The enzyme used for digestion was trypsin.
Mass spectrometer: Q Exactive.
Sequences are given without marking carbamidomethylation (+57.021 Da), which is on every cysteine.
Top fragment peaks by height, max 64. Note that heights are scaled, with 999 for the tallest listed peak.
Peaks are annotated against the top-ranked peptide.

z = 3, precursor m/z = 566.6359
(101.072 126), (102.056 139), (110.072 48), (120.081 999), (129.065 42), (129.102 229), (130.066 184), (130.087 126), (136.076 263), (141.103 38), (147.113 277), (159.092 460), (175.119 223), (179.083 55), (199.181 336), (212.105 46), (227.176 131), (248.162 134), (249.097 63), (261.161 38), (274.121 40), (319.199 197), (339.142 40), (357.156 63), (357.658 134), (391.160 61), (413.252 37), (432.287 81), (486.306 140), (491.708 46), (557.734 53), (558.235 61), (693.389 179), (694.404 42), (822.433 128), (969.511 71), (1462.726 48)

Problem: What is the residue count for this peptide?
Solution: Residue count: 14.

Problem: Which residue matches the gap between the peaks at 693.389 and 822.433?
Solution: The spacing comes out at 129.044. That corresponds to glutamate (E), residue mass 129.043.

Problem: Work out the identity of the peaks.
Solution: immonium F at 120.081; immonium W at 159.092; a2 at 199.181; y1 at 147.113; y1-H2O at 129.102; y3 at 319.199; y6 at 693.389; immonium E at 102.056; y2 at 248.162; b2 at 227.176; y7 at 822.433; immonium Q at 101.072; y1-NH3 at 130.087; y4 at 432.287; y8 at 969.511; internal FEN at 391.160; internal WS at 274.121; internal FL at 261.161; b3 at 413.252

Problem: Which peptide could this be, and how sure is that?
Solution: LIWSTQFENFLATK (prob. 0.99)

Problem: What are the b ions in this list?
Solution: b2 and b3.

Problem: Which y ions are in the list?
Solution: y1, y2, y3, y4, y6, y7 and y8.

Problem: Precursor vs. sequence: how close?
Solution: Compared with the calculated m/z (566.6348), the error amounts to +2.0 ppm.

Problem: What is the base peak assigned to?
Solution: The peak at m/z 120.081 is the ion immonium F, which here means the immonium ion of phenylalanine.